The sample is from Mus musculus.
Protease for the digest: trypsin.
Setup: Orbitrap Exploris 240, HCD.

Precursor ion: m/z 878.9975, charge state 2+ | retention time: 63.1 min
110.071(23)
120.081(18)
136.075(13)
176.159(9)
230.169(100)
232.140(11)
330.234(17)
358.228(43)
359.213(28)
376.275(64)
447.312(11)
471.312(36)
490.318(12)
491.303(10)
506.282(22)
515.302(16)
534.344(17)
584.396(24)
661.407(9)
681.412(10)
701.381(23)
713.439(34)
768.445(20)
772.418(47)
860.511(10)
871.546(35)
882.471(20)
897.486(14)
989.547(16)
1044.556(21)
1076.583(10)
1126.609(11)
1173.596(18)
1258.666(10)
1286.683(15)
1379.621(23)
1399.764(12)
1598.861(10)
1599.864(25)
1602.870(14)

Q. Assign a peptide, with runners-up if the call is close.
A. [TMT6plex]-QLLEFESFSAK[TMT6plex]
ID confidence: 99%

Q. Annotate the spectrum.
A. 230.169 [whole tag], 376.275 [y1], 358.228 [b1], 471.312 [b2], 713.439 [b4], 584.396 [b3], 1044.556 [y7], 768.445 [y5], 120.081 [imm F], 1173.596 [y8], 330.234 [a1], 534.344 [y3], 989.547 [b6], 1286.683 [y9], 897.486 [y6], 1399.764 [y10], 447.312 [y2], 860.511 [b5], 681.412 [y4], 1076.583 [b7]